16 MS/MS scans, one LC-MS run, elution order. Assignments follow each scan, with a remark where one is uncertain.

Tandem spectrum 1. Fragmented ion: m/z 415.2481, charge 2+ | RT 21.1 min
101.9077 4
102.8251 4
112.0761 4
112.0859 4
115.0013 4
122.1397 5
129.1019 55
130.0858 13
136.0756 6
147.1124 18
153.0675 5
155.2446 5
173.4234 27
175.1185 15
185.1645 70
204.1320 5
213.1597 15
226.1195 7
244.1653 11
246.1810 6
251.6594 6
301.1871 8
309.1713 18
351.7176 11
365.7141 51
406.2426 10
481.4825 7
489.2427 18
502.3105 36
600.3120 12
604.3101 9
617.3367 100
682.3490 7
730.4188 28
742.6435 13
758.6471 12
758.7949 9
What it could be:
#1 VLDQARK (tentative)
Fragment ions: R-NH3 immonium = 112.0859 | y1-H2O = 129.1019 | y1-NH3 = 130.0858 | y1 = 147.1124 | a2 = 185.1645 | b2 = 213.1597 | y4++ = 251.6594 | y5++ = 309.1713 | y6++ = 365.7141 | prec-H2O++ = 406.2426 | y4 = 502.3105 | y5-NH3 = 600.3120 | y5 = 617.3367 | y6 = 730.4188

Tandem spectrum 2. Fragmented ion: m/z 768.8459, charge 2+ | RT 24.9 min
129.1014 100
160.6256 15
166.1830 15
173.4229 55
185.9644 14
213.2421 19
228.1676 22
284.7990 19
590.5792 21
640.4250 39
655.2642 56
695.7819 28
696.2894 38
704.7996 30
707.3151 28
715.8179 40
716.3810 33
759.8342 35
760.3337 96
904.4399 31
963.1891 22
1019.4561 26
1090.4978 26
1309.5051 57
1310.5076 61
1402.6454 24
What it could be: none found

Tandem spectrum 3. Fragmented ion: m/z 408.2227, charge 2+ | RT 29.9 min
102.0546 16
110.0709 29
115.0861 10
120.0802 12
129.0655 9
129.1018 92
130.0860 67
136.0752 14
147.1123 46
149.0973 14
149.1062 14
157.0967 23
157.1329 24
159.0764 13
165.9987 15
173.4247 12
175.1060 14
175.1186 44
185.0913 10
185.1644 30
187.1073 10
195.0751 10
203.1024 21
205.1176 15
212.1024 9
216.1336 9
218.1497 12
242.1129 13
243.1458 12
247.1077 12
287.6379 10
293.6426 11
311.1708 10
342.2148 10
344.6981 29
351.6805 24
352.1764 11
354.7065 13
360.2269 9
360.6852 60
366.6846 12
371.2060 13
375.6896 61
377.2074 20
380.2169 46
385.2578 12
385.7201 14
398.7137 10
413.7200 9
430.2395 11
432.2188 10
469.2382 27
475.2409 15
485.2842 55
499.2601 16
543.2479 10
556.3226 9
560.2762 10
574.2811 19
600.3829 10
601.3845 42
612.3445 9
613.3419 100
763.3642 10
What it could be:
#1 TTGAPNVR (leaning)
Fragment ions: a2 = 175.1060 | y1 = 175.1186 | b2-H2O = 185.0913 | b2 = 203.1024 | b3-H2O = 242.1129 | y4++ = 243.1458 | internal PNV = 311.1708 | y3-NH3 = 371.2060 | y4 = 485.2842 | y5 = 556.3226 | y6 = 613.3419

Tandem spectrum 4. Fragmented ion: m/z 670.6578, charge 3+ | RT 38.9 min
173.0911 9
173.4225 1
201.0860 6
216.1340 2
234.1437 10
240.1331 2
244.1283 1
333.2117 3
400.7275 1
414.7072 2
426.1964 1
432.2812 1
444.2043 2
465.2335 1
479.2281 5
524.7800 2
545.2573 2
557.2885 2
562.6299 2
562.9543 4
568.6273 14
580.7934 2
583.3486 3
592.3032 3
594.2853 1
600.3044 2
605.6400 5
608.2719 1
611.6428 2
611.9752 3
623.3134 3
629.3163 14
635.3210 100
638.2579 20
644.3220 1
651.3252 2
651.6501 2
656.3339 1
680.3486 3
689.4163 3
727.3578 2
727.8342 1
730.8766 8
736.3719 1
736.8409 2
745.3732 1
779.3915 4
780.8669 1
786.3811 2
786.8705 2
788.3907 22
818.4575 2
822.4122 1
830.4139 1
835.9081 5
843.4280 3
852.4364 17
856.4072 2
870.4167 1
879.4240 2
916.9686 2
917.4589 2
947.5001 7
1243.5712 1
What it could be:
#1 (ac)-AEKDTVM(ox)ETEEKEVVSK (leaning)
#2 AEK(ac)DTVM(ox)ETEEKEVVSK (doubtful)
The doubt is over which residue is modified.
Fragment ions (best match): y2-H2O = 216.1340 | y2 = 234.1437 | y3 = 333.2117 | y7-H2O++ = 400.7275 | y4 = 432.2812 | y9++ = 524.7800 | y6 = 689.4163 | y7 = 818.4575 | y8 = 947.5001

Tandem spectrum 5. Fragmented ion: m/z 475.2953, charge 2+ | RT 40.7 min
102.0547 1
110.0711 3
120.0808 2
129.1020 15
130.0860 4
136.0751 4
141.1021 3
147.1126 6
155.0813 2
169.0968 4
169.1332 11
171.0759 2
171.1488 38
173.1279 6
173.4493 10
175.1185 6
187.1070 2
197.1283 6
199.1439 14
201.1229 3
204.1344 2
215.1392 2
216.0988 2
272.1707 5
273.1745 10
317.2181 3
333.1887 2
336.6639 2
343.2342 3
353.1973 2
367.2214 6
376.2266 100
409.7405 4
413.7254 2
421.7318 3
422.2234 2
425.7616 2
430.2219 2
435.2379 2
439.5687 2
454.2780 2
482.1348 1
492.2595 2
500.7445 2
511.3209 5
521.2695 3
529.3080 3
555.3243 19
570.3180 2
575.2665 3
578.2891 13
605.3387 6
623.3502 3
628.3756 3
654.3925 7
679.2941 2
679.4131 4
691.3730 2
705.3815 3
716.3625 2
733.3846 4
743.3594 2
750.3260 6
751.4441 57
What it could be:
#1 VVPVTHGLK (confident)
Fragment ions: H immonium = 110.0711 | y1-H2O = 129.1020 | y1-NH3 = 130.0860 | y1 = 147.1126 | internal VP-CO = 169.1332 | a2 = 171.1488 | internal VT-CO = 173.1279 | internal VP = 197.1283 | b2 = 199.1439 | internal VT = 201.1229 | y3 = 317.2181 | y7-H2O++ = 367.2214 | y7++ = 376.2266 | y8++ = 425.7616 | internal PVTH = 435.2379 | y4 = 454.2780 | internal PVTHG = 492.2595 | y5 = 555.3243 | internal PVTHGL = 605.3387 | y6 = 654.3925 | y7 = 751.4441

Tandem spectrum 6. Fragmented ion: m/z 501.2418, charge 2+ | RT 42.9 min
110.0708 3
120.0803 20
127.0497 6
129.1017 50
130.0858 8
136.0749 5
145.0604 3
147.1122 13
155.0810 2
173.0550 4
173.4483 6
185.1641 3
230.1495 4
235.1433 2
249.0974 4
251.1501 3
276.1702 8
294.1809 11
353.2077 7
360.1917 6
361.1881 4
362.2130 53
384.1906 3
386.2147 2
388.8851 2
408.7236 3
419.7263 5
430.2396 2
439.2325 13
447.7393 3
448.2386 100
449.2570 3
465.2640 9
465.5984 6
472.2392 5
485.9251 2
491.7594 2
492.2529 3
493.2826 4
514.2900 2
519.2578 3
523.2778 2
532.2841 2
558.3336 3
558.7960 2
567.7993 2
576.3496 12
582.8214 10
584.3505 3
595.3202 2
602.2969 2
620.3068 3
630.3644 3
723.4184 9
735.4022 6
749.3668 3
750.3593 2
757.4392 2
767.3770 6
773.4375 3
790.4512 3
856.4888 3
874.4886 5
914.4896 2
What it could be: no confident match

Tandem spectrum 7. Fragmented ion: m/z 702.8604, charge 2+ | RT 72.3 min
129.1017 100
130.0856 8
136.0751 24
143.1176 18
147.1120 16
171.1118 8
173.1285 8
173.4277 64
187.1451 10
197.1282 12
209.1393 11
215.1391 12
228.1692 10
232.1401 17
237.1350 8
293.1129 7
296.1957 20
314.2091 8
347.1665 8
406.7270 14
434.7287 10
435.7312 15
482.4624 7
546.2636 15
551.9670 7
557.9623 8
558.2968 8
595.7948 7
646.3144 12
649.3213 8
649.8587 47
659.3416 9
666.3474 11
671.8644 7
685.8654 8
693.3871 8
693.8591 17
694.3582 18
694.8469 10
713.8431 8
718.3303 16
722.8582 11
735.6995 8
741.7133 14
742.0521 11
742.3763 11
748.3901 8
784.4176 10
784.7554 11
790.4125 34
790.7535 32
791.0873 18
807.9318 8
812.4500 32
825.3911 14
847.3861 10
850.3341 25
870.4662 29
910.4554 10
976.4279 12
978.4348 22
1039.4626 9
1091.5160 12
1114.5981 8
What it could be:
#1 ITVLKNC[+58.0055]LDDGR (fairly confident)
Fragment ions: a2 = 187.1451 | b2-H2O = 197.1282 | b2 = 215.1391 | y2 = 232.1401 | b3-H2O = 296.1957 | b3 = 314.2091 | y3 = 347.1665 | b7-H2O++ = 406.7270 | y9++ = 546.2636 | y10++ = 595.7948 | y11++ = 646.3144 | prec-H2O++ = 693.8591 | prec-NH3++ = 694.3582 | y7 = 850.3341 | y8 = 978.4348 | y9 = 1091.5160

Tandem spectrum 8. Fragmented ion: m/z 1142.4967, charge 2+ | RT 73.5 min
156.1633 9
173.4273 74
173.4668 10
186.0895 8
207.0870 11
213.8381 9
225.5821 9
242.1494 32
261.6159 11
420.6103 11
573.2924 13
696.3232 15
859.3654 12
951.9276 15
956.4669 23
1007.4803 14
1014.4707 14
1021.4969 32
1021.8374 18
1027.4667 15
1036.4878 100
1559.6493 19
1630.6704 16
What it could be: none found

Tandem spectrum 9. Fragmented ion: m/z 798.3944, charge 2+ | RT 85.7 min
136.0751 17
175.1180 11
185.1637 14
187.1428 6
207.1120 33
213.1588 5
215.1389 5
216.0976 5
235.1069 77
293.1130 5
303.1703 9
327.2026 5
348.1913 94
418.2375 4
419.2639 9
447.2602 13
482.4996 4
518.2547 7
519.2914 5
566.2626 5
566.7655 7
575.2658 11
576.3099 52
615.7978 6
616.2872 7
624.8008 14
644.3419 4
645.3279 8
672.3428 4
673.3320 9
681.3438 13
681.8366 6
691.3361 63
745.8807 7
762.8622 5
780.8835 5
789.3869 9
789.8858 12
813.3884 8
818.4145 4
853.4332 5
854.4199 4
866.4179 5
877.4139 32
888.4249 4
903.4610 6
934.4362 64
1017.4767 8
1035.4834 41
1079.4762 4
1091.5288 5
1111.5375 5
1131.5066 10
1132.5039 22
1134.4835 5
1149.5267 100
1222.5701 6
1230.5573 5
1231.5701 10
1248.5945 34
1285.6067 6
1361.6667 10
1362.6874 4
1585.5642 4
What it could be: no confident match

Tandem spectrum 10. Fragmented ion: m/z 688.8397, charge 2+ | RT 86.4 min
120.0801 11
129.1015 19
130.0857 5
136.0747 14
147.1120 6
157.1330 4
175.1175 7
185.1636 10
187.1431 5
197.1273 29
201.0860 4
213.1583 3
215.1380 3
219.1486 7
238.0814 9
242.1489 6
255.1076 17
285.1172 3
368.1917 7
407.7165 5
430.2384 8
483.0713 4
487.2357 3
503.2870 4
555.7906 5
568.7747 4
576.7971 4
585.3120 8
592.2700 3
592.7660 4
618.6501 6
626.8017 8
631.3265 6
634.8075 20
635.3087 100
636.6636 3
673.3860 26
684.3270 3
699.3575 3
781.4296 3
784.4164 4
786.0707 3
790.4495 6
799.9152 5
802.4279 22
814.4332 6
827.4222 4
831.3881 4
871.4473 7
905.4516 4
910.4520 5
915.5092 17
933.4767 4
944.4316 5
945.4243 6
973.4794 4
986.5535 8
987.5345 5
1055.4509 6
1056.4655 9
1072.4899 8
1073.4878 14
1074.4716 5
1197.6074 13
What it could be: unknown

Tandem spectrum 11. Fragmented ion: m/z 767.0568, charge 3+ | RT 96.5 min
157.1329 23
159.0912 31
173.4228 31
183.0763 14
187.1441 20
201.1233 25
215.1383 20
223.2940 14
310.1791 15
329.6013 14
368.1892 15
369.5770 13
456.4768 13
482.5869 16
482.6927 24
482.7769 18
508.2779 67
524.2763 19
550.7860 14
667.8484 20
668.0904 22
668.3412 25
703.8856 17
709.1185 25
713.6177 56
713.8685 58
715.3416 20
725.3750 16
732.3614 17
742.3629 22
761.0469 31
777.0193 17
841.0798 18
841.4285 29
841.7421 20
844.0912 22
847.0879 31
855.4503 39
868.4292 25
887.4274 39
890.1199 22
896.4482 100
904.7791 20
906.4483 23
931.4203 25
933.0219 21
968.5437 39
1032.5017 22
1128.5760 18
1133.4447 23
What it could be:
#1 LREDDLLLITADHGNDPTYK (fairly confident)
Fragment ions: y2 = 310.1791 | y4 = 508.2779 | b6 = 742.3629 | prec-H2O+++ = 761.0469 | b7 = 855.4503 | b16-H2O++ = 887.4274 | b16++ = 896.4482 | y8 = 931.4203 | b8 = 968.5437

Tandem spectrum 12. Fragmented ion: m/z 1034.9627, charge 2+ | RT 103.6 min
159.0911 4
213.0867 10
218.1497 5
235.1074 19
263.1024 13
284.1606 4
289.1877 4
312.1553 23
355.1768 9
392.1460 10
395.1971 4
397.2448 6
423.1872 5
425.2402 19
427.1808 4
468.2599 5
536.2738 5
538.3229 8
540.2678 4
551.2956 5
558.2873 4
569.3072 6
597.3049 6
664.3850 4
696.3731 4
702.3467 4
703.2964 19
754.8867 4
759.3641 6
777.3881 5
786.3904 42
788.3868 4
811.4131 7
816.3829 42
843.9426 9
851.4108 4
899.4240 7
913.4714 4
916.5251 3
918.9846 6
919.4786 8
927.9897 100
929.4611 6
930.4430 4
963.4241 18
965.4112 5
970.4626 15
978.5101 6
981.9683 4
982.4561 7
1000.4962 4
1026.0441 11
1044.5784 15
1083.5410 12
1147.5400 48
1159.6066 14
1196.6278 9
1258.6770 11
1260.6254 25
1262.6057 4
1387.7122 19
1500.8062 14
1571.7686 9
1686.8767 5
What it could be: no confident match
Several fragments fit a peptide of similar m/z: LTPAWLEVDQENLRGTVK, 2+, precursor 1035.05. Ions: b5 = 569.3072 | y8 = 916.5251 | y9 = 1044.5784 | y10 = 1159.6066 | y11 = 1258.6770 | y12 = 1387.7122 | y13 = 1500.8062 | y14 = 1686.8767

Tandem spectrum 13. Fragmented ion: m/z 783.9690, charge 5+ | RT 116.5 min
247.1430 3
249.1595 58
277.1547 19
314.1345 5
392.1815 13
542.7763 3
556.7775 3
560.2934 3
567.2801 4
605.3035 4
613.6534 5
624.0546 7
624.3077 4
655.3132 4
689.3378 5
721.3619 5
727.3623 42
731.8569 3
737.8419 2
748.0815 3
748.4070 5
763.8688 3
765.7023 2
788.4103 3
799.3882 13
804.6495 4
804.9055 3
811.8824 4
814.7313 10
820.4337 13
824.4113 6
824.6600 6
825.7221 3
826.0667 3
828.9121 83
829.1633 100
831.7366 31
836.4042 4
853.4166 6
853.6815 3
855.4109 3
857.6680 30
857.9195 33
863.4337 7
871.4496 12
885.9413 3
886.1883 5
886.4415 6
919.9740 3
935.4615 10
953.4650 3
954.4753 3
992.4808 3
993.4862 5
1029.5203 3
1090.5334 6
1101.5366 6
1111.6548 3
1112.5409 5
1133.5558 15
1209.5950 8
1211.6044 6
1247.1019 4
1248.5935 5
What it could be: no peptide assigned

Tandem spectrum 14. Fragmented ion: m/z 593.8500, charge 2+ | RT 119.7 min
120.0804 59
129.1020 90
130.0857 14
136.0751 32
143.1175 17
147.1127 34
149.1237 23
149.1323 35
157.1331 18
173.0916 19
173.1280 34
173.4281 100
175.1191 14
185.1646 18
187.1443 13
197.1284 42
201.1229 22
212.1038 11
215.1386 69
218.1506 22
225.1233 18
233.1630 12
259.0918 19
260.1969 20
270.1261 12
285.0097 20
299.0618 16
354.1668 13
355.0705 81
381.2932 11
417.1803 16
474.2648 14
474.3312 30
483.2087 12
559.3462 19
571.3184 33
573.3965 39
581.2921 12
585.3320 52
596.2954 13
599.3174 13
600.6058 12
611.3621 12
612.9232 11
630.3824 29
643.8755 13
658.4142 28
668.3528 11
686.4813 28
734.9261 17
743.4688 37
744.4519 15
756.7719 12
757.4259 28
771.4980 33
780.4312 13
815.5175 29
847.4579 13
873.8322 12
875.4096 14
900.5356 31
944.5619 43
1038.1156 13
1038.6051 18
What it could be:
#1 EIEEIVTLLK (confident)
Fragment ions: y1-H2O = 129.1020 | y1-NH3 = 130.0857 | y1 = 147.1127 | a2 = 215.1386 | b2-H2O = 225.1233 | y2 = 260.1969 | b3-H2O = 354.1668 | y4 = 474.3312 | b4-H2O = 483.2087 | y5 = 573.3965 | prec-NH3++ = 585.3320 | b5-H2O = 596.2954 | y6 = 686.4813 | y7 = 815.5175 | y8 = 944.5619

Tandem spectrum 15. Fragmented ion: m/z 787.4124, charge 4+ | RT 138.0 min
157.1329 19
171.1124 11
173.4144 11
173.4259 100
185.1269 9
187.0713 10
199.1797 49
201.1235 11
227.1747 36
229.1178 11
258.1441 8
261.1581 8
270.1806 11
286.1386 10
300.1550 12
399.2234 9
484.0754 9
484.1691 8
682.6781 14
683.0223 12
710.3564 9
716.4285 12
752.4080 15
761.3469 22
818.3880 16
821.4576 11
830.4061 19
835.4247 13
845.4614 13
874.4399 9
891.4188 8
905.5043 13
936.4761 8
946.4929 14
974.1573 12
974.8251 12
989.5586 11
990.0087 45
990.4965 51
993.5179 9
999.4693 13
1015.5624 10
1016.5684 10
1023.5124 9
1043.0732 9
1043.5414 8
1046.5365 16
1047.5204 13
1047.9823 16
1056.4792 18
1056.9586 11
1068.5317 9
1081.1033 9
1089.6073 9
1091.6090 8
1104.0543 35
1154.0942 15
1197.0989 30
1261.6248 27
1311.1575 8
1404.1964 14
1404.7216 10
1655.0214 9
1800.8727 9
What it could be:
#1 ILIGEVESVDISEEFAHEKLSPVLAMYK (fairly confident)
Fragment ions: a2 = 199.1797 | b2 = 227.1747 | internal GEV = 286.1386 | internal IGE = 300.1550 | internal IGEV = 399.2234 | y7 = 821.4576 | y23+++ = 874.4399 | y25+++ = 936.4761 | y16++ = 946.4929 | y26+++ = 974.1573 | y17++ = 990.0087 | b18-H2O++ = 990.4965 | b18++ = 999.4693 | y18++ = 1046.5365 | y19++ = 1104.0543 | y21++ = 1197.0989 | y22++ = 1261.6248 | y23++ = 1311.1575 | y25++ = 1404.1964

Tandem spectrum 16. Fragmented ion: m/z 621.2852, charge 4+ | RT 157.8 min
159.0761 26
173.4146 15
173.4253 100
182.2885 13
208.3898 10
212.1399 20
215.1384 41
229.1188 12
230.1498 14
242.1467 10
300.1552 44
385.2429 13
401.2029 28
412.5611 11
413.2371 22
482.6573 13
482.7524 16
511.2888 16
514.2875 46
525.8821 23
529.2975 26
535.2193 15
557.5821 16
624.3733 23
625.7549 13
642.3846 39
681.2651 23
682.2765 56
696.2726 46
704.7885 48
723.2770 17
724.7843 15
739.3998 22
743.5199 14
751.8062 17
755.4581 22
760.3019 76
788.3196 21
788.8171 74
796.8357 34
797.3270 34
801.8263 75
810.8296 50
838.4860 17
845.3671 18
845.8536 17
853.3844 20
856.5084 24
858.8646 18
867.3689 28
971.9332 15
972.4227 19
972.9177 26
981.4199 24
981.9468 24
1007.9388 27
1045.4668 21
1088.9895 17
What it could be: unidentified

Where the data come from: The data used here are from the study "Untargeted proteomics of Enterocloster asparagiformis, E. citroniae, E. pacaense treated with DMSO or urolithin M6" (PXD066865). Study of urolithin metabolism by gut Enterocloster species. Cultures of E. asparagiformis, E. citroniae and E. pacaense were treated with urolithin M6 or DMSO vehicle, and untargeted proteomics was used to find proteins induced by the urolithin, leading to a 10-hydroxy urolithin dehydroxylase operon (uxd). Recorded for this sample: material: cell lysate; treatment: vehicle (DMSO); time: 4 h. Protease used: trypsin. The instrument in this experiment was Orbitrap Fusion.